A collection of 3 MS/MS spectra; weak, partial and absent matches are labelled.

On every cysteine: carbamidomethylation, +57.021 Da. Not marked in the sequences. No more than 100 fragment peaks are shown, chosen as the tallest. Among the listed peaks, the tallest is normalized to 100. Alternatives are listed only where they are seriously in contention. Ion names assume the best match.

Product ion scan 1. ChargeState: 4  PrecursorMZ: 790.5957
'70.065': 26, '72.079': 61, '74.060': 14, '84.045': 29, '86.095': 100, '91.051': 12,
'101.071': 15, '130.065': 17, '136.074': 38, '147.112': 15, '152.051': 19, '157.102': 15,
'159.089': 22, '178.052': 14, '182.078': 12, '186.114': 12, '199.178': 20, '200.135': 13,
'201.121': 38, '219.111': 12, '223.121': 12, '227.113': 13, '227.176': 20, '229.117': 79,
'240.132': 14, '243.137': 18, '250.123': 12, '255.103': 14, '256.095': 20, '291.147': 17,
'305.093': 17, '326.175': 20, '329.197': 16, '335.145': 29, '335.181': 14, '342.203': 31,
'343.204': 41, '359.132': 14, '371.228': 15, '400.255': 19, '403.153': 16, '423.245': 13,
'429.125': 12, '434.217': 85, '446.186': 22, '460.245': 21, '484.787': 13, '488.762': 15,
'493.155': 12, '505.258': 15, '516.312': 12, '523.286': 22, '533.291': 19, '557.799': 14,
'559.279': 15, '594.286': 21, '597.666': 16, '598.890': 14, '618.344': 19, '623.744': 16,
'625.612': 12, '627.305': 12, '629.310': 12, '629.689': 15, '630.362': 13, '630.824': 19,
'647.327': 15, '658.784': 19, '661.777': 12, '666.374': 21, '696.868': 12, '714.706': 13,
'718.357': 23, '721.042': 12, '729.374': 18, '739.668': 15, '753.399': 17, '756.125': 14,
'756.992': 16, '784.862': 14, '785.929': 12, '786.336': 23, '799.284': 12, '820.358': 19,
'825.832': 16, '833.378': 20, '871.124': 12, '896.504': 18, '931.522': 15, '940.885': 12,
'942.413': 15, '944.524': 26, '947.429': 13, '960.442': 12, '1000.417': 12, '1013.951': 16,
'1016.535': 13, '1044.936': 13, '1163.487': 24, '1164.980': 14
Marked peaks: y2 = 335.145, y3 = 434.217, y4 = 533.291, y5 = 647.327, y6 = 718.357, y7 = 833.378, y8 = 947.429, y10 = 1163.487, b2 = 229.117, b3 = 342.203, b5 = 618.344, b6-NH3 = 729.374, a2 = 201.121, p-NH3^4+ = 786.336, immonium V = 72.079, immonium T = 74.060, immonium E-H2O = 84.045, immonium L/I = 86.095, immonium Q = 101.071, immonium Y = 136.074, immonium W = 159.089
Top candidate: VEILYQGSWGTVCDDSWDTNDANVVCR
Confidence: high
Alternatives: -
Calculated monoisotopic mass: 3158.3710 Da

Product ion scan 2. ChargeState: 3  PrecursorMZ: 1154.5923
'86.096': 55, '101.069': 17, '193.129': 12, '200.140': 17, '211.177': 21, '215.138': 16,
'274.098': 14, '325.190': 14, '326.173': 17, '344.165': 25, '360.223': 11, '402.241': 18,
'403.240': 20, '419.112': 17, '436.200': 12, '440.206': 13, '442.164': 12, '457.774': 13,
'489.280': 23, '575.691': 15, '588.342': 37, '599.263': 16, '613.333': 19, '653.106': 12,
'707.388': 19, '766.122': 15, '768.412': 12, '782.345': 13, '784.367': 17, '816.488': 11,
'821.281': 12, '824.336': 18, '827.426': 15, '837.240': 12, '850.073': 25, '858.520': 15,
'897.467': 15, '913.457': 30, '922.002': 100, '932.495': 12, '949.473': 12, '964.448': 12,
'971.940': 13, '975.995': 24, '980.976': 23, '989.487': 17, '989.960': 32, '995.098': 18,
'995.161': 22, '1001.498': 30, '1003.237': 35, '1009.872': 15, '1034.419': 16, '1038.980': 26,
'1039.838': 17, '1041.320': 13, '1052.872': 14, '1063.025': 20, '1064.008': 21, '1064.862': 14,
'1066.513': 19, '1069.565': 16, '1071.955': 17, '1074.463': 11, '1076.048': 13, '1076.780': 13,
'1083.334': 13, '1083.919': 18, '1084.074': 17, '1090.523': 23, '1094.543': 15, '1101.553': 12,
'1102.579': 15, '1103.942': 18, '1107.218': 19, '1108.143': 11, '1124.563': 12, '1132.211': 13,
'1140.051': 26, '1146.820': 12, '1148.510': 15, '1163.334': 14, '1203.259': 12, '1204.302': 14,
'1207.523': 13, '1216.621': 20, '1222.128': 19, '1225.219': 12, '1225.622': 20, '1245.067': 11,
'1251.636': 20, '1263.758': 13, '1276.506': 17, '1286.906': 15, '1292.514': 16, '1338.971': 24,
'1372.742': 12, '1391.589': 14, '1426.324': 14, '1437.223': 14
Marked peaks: y3 = 402.241, y4 = 489.280, y5 = 588.342, y17^2+ = 989.487, b3 = 360.223, y17-NH3^2+ = 980.976, y19-H2O^2+ = 1101.553, immonium L/I = 86.096
Top candidate: FLVLVNDLLASGEIPDLYSDDEVENIVSNLR
Confidence: low
Alternatives: -

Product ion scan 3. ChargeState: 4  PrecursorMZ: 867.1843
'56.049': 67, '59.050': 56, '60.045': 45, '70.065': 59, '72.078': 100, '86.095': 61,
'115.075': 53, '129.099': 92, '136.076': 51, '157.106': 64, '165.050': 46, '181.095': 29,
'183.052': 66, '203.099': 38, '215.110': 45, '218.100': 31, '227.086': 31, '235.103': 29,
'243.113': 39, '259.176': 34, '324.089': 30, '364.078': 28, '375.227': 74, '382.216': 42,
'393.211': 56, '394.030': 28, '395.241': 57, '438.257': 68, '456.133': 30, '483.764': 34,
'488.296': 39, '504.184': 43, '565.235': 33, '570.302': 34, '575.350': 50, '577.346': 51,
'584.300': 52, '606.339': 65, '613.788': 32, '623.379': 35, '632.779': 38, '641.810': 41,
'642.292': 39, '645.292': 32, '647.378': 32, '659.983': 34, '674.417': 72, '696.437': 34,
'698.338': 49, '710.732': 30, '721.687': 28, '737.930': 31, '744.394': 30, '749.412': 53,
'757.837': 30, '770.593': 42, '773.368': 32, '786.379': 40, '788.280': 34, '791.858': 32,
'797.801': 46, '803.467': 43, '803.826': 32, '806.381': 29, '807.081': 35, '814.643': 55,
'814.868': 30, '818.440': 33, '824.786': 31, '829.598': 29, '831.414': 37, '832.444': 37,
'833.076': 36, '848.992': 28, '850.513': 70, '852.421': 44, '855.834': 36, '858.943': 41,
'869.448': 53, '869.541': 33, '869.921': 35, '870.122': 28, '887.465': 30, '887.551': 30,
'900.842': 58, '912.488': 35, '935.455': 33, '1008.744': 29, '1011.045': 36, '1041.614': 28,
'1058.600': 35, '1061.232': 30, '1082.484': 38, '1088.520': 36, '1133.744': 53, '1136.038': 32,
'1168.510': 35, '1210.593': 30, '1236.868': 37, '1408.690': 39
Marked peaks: y5 = 575.350, y6 = 674.417, y7 = 803.467, y8^2+ = 483.764, y12 = 1408.690, y18^2+ = 1011.045, y22^3+ = 852.421, y28^3+ = 1088.520, b2 = 203.099, b11^2+ = 641.810, y1-H2O = 157.106, b13-H2O^2+ = 757.837, b14-NH3^2+ = 814.868, immonium S = 60.045, immonium P = 70.065, immonium V = 72.078, immonium L/I = 86.095, immonium Y = 136.076
Top candidate: TTIDLTHEENQYSIGNLKPDTEYEVSLISR
Confidence: high
Alternatives: -
Calculated monoisotopic mass: 3464.6947 Da

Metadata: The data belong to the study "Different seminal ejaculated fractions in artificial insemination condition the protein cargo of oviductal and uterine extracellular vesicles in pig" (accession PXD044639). Sample: Sus scrofa domesticus. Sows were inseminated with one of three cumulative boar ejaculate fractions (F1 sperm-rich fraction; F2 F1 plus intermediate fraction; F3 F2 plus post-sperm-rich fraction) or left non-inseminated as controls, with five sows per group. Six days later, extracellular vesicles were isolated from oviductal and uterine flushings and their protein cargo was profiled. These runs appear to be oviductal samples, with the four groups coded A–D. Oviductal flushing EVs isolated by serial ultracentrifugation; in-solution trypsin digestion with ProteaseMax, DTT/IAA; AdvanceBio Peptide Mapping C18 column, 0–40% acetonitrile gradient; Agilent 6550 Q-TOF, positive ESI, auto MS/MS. Experimental condition: strain: Large White x Landrace crossbred sows; time: day 6 after onset of estrus or insemination; method: Agilent 6550 Q-TOF, reversed-phase C18, positive ESI, auto MS/MS. Protein cleavage by trypsin. Ion dissociation was performed by CID.